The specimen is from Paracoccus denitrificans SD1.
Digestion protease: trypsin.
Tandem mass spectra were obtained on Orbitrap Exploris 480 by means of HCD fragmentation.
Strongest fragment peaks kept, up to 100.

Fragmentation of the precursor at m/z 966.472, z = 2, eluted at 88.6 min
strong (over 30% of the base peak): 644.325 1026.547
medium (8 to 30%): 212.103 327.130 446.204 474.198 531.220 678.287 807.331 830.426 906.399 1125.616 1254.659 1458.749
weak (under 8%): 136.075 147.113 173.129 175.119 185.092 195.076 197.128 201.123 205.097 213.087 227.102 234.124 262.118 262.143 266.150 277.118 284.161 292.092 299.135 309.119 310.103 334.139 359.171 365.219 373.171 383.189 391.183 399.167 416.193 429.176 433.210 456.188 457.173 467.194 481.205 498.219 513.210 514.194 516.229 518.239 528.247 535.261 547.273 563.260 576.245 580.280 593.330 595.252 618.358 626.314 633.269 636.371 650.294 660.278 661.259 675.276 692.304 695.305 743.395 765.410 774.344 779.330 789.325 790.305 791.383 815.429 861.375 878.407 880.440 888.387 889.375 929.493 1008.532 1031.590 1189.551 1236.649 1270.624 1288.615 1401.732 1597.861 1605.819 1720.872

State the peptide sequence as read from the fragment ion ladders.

Precursor neutral mass is 1930.929 Da (m/z 966.472, charge state 2+).

y fragments, read from the C-terminus, starting with one water and one proton (19.018):
y1 147.113: +128.095 = K
y3 391.183: +244.070 = a gap consistent with D + E, or M(+15.99) + P
y? 547.273: +156.090 = a gap consistent with R, or G + V
y? 644.325: +97.052 = P
y? 743.395: +99.070 = V
y? 830.426: +87.031 = S
y? 929.493: +99.067 = V
y? 1026.547: +97.054 = P
y? 1125.616: +99.069 = V
y? 1254.659: +129.043 = E
y? 1401.732: +147.073 = F
y? 1458.749: +57.017 = G
y? 1605.819: +147.070 = F
MH+ minus the last y ion: 326.12 = a gap consistent with Y + Y

b ions, from the N-terminus, starting at a proton (1.007):
b2 213.087: +212.080 = a gap consistent with D + P
b3 327.130: +114.043 = N
b4 474.198: +147.068 = F
b5 531.220: +57.022 = G
b6 678.287: +147.067 = F
b7 807.331: +129.044 = E
b8 906.399: +99.068 = V
b? 1189.551: +283.152 = a gap consistent with P + W
b? 1288.615: +99.064 = V

These steps get as far as {212.080}NFGFEVPVSVP{156.090}{244.070}K, leaving the gaps open.

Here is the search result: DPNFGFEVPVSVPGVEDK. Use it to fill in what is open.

212.080 = DP (calculated 212.080)
156.090 = GV (calculated 156.090)
244.070 = ED (calculated 244.070)
Whole peptide: calculated 1930.931 Da, measured 1930.929.

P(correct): 99%
Fragment ions: 644.33 (y6), 1026.55 (y10), 906.40 (b8), 807.33 (b7), 1458.75 (y14), 327.13 (b3), 1125.62 (y11), 474.20 (b4), 678.29 (b6), 830.43 (y8), 1254.66 (y12), 531.22 (b5), 212.10 (int. PN), 446.20 (a4), 498.22 (int. PGVED), 889.38 (b8-17), 743.40 (y7), 626.31 (y6-18), 213.09 (b2), 1401.73 (y13), 359.17 (int. PNF), 790.31 (b7-17), 391.18 (y3), 185.09 (a2), 1605.82 (y15), 650.29 (a6), 481.21 (int. FGFE), 692.30 (int. PNFGFE), 309.12 (b3-18), 514.19 (b5-17), 373.17 (y3-18), 547.27 (y5), 234.12 (int. NF-28), 661.26 (b6-17), 878.41 (a8), 888.39 (b8-18), 1236.65 (y12-18), 334.14 (int. GFE), 563.26 (int. PNFGF), 456.19 (b4-18), 789.33 (b7-18), 416.19 (int. PNFG), 433.21 (int. GFEV), 299.14 (a3), 1008.53 (y10-18), 513.21 (b5-18), 262.12 (int. NF), 929.49 (y9), 310.10 (b3-17), 457.17 (b4-17), 1288.62 (b12), 277.12 (int. FE), 284.16 (int. PVS), 205.10 (int. FG), 195.08 (b2-18), 266.15 (int. PVS-18), 197.13 (int. VP), 1189.55 (b11), 660.28 (b6-18), 147.11 (y1)